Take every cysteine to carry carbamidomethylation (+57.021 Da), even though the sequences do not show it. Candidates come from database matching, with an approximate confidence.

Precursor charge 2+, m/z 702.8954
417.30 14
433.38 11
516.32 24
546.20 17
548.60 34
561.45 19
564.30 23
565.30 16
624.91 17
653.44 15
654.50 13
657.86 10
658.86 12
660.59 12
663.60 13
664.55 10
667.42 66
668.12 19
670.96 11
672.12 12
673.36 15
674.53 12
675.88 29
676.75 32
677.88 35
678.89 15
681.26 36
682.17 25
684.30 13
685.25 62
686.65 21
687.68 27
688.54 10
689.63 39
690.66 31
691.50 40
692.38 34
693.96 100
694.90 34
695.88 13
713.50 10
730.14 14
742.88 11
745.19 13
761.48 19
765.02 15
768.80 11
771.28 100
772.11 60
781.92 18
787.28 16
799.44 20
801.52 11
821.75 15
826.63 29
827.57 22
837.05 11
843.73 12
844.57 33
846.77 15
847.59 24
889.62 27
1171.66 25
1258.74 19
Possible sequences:
  (carb)-LFLVQTVQQASK - good, 90%
Mods: carbamylation on the N-terminus | Formula: C63H105N17O19 | Precursor mass error: -0.7 ppm | Intensity explained: 21% | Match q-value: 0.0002 | Taxon: Mus musculus
Fragment matches: 433.38 y4, 561.45 y5 +Q, 660.59 y6 +V, 761.48 y7 +T, 889.62 y8 +Q, 624.91 y11^2 +FLV, 417.30 b3 +(carb)-LFL, 516.32 b4 +V, 844.57 b7 +QTV, 1171.66 b10 +QQA, 1258.74 b11 +S, 693.96 precursor-H2O^2

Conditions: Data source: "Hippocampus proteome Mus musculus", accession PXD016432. Species: Mus musculus. The protein sample was treated with trypsin for digestion. Precursors were fragmented using CID; instrument: Orbitrap Fusion ETD. The fragment scans are low resolution (about ±0.5 m/z).